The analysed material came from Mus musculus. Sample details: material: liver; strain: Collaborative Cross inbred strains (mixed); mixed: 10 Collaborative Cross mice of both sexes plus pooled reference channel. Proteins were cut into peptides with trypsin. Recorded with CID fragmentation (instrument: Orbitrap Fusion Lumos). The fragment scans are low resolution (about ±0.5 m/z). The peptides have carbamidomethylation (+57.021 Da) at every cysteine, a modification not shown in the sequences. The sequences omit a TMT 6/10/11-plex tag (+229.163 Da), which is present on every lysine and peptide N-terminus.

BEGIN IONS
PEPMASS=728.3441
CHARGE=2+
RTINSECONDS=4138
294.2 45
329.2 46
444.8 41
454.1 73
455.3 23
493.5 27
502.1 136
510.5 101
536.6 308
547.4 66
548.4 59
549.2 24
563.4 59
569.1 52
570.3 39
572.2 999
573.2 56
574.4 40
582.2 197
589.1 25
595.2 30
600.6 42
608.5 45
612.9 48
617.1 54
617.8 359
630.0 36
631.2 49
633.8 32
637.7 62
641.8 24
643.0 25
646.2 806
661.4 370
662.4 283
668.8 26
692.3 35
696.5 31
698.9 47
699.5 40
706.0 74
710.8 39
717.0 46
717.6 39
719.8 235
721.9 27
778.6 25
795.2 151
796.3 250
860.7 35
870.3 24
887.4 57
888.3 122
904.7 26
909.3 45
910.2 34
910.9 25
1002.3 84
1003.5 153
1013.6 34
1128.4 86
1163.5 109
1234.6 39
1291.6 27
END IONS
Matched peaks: 661.4 is b4 | 795.2 is y7 | 1002.3 is b7 | 454.1 is y4 | 547.4 is b3 | 887.4 is b6 | 569.1 is y5 | 329.2 is b1 | 294.2 is y3 | 909.3 is y8 | 455.3 is y4 M+1
Peptide matches:
* VFANPEDCAGF [80%]
Neutral mass: 1454.674 Da